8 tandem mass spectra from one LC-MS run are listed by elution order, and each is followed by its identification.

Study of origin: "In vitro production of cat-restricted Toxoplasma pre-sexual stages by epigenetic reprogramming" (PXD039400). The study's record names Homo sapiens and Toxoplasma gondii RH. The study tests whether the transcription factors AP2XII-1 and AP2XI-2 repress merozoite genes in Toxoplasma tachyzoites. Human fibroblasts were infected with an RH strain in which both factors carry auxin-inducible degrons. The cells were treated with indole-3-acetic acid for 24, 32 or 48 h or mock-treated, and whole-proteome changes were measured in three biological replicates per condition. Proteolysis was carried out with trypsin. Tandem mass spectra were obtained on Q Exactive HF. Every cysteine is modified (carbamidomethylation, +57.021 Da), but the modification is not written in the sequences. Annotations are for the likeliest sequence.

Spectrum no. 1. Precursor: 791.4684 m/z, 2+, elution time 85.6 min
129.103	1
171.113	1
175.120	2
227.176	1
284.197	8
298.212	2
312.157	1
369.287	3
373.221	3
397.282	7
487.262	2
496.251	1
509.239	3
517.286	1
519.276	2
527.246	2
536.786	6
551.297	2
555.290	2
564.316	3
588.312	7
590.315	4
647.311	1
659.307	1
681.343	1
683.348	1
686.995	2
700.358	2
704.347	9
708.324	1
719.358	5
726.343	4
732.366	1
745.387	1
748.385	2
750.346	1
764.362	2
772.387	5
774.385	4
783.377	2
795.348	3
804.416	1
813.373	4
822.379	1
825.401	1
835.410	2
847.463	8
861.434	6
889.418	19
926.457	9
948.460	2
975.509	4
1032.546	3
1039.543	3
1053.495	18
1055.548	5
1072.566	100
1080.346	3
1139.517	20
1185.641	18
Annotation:
  1072.566 y9
  1185.641 y10
  284.197 b3
  397.282 b4
  536.786 y9^2
  719.358 y6
  1055.548 y9-17
  975.509 y8
  726.343 int. PQKENE
  590.315 y5
  369.287 a4
  298.212 int. ALL
  171.113 b2
  227.176 int. LL
  129.103 y1-18
Match: VALLLPQKENESLK (99%)
Source protein: Nuclease and tudor domain-containing protein (BN1205_035920, B9PNS2)
Location: 190-203

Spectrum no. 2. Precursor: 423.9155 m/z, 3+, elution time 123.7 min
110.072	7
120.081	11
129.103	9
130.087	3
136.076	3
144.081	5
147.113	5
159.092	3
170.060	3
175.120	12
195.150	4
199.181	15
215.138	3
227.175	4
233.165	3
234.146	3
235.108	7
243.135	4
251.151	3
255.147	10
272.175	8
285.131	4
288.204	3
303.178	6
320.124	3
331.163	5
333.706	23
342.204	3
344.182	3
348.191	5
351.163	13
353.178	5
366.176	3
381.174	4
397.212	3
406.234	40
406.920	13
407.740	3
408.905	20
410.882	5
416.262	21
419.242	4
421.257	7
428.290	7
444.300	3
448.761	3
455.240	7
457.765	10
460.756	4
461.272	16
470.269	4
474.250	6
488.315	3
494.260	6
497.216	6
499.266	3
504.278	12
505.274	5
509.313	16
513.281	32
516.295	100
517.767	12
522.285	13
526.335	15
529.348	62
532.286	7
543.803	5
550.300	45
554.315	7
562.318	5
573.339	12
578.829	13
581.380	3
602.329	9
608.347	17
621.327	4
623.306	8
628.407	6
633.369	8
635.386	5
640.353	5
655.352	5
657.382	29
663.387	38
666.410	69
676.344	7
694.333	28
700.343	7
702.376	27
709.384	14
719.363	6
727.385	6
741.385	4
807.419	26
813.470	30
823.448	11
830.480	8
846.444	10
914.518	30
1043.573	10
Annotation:
  666.410 y5
  529.348 y4
  513.281 y8-18^2
  813.470 y6
  914.518 y7
  333.706 y5^2
  416.262 y3
  199.181 a2
  578.829 y9^2
  522.285 y8^2
  175.120 y1
  120.081 immonium F
  1043.573 y8
  457.765 y7^2
  110.072 immonium H
  303.178 y2
  741.385 b6
  227.175 b2
  344.182 int. LET
  499.266 int. TFHL
  448.761 y7-18^2
Match: LLETFHLIQR (99%)

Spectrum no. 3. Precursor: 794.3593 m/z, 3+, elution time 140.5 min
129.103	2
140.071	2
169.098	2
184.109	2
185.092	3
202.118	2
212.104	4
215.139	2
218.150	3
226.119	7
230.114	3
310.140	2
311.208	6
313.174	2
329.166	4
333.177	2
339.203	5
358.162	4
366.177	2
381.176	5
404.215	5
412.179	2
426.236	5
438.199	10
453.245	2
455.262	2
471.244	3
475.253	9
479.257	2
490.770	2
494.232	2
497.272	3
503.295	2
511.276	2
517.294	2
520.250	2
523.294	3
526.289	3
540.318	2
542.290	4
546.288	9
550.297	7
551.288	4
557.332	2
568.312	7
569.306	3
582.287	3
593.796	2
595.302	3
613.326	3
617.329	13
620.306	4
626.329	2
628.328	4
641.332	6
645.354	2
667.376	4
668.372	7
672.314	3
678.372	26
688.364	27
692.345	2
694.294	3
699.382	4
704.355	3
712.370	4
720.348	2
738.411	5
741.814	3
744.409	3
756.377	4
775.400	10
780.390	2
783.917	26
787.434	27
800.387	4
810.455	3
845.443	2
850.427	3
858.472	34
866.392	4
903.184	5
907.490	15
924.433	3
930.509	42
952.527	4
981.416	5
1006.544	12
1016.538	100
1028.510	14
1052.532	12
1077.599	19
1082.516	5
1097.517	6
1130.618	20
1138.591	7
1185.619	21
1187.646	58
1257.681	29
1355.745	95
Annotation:
  981.416 y9
  866.392 y8
  358.162 b3
  471.244 b4
  741.814 y13^2
  215.139 a2
  494.232 y4
  129.103 y1-18
Match: LEDLEEAVKDEEDATAEM[+15.9949]AEK (90%)
Source protein: Tyrosine specific protein phosphatases domain-containing protein (BN1205_107210, B9QM93)
Location: 989-1009

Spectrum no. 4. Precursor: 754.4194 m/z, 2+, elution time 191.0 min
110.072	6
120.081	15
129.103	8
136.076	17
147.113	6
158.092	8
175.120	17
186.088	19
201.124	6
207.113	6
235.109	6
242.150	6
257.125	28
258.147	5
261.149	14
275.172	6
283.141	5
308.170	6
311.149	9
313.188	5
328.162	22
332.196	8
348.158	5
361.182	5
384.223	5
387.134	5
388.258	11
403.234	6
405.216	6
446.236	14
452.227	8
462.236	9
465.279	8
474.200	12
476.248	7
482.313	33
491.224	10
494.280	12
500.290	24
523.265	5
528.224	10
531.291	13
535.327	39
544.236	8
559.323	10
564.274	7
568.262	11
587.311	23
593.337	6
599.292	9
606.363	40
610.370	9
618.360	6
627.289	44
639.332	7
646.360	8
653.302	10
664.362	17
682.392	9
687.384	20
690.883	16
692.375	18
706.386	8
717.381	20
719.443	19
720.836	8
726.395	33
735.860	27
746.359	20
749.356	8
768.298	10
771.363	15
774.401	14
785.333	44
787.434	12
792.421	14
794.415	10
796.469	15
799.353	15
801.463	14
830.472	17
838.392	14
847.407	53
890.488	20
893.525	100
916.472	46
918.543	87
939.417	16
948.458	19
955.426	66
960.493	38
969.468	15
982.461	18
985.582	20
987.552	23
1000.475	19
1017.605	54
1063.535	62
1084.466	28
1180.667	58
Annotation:
  918.543 y8
  1180.667 y10
  1017.605 y9
  606.363 y5
  535.327 y4
  257.125 b3
  328.162 b4
  186.088 b2
  719.443 y6
  136.076 immonium Y
  830.472 y7-17
  120.081 immonium F
  474.200 b5-17
  388.258 y3
  491.224 b5
  462.236 int. YVAQ
  158.092 a2
  332.196 int. IAF
  129.103 y1-18
  405.216 int. AAYV
  275.172 y2
  147.113 y1
  313.188 int. AQI
  258.147 y2-17
  384.223 int. AQIA
Match: NAAAYVAQIAFLQK (99%)
Source protein: Hook protein (BN1205_082980, V4Z0C7)
Location: 497-510

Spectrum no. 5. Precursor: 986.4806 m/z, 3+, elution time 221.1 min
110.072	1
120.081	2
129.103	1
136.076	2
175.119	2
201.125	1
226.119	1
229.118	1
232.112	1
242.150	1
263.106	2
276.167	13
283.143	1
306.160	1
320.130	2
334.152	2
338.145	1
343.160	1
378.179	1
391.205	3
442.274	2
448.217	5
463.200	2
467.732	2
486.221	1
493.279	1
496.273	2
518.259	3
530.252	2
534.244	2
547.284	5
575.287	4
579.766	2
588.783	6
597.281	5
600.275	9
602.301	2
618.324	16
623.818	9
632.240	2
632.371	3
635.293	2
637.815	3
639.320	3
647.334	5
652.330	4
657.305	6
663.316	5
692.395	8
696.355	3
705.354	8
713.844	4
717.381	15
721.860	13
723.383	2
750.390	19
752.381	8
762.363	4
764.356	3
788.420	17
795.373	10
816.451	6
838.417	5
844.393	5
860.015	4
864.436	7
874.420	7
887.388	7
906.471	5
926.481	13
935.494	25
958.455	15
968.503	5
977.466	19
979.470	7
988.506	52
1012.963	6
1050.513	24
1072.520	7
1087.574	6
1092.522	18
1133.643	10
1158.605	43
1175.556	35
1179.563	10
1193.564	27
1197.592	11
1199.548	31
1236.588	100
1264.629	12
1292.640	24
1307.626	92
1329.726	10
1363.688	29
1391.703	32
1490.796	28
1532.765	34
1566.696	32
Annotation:
  1236.588 y12
  1307.626 y13
  1175.556 b11-18
  1566.696 y15
  1391.703 b13
  1193.564 b11
  935.494 y9
  1292.640 b12
  1050.513 y10
  750.390 b6
  1092.522 b10
  788.420 y8
  618.324 y6
  717.381 y7
  276.167 y2
  1179.563 y11
  874.420 y17-17^2
  864.436 b7
  588.783 b11-17^2
  597.281 b11^2
  448.217 y4
  547.284 y5
  518.259 b9^2
  637.815 b12-18^2
  391.205 b3
  696.355 b13^2
  175.119 y1
  136.076 immonium Y
  530.252 y5-17
  120.081 immonium F
  343.160 int. AVGD
  242.150 int. AVA
  201.125 int. TV
Match: RFSPYVNNGGTVVCVAGEDFAVAVGDTR (99%)
Probably co-isolated: FWEVISDEHGIDPAGGYVGDSALQLER/3 at m/z 987.48, with b2 334.152, b3 463.200, y9 988.506, y10 1087.574, y15 1532.765

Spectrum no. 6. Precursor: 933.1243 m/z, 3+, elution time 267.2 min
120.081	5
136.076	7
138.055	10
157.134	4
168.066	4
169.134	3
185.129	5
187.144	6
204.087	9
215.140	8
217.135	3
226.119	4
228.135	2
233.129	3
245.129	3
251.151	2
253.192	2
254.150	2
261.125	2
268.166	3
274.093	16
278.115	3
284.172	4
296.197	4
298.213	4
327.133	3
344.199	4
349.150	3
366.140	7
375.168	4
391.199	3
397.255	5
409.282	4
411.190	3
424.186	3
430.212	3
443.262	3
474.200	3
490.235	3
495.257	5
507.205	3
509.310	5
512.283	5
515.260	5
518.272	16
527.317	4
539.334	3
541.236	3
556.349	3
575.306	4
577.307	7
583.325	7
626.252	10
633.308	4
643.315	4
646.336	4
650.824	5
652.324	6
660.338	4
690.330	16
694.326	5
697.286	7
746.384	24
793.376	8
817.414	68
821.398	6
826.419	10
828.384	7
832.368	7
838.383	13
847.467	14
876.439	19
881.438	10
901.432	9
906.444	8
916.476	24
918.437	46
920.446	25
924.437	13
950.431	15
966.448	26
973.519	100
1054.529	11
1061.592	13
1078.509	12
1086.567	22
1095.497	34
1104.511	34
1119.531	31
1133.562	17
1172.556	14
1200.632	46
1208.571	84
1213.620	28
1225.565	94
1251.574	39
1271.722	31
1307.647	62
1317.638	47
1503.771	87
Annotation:
  973.519 y9
  817.414 y7
  1200.632 y11
  746.384 y6
  583.325 y5
  136.076 immonium Y
  697.286 int. PYYSDA
  512.283 y4
  495.257 y4-17
  397.255 y3
  185.129 b2
  298.213 b3
  284.172 y2
  375.168 int. YNP
  157.134 a2
  443.262 b4-18
  424.186 int. PYY
  391.199 int. IYN
  228.135 int. GVA
Match: ALIYNPYYSDAYYNLGVAYADLHK (90%)
Source protein: Probable UDP-N-acetylglucosamine--peptide N-acetylglucosaminyltransferase SPINDLY (BN1205_020750, B6KDM8)
Location: 382-405
Probably co-isolated: AGPFGQLFRPDNFVFGQTGAGNNWAK/3 at m/z 932.79, with b3 226.119, b5 430.212, y4 518.272, y9 918.437

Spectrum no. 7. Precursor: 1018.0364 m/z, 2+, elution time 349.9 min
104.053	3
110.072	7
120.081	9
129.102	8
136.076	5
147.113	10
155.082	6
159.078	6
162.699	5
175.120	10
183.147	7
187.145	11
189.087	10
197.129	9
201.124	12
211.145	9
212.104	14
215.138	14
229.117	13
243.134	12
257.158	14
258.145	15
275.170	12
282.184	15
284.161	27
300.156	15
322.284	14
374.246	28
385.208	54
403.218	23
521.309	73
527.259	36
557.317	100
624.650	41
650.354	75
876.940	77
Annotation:
  650.354 y5
  521.309 y4
  385.208 b4-18
  374.246 y3
  284.161 b3-18
  403.218 b4
  300.156 int. LAD
  258.145 y2-17
  215.138 int. TL
  243.134 int. LE
  275.170 y2
  187.145 int. TL-28
  189.087 b2
  147.113 y1
  120.081 immonium F
  197.129 int. TL-18
  129.102 y1-18
Match: STLTLADAEEQILEFVQK (90%)
Source protein: Oligoribonuclease, putative (BN1205_094140, B6KA74)
Location: 262-279

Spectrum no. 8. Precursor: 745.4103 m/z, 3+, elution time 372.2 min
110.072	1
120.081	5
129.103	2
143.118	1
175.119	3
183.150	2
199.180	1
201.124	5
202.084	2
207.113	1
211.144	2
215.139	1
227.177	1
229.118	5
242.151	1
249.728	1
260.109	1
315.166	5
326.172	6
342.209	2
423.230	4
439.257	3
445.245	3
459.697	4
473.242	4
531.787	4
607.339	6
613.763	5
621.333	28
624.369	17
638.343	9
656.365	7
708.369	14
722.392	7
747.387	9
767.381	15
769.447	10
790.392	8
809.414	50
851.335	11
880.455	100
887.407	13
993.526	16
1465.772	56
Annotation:
  880.455 y8
  1465.772 y13
  809.414 y7
  621.333 y5
  993.526 y9
  708.369 y6
  769.447 b7
  638.343 b6-18
  656.365 b6
  326.172 int. PLD
  315.166 int. LSN
  201.124 a2
  229.118 b2
  120.081 immonium F
  423.230 y3
  473.242 int. PLDF
  439.257 int. LPLD
  175.119 y1
  183.150 int. LP-28
  202.084 int. SN
  211.144 int. LP
  199.180 int. IL-28
  227.177 int. IL
Match: DILSNLLPLDFIATSPTFTR (99%)
Source protein: Transporter, major facilitator family domain containing protein (BN1205_056960, V4ZD88)
Location: 635-654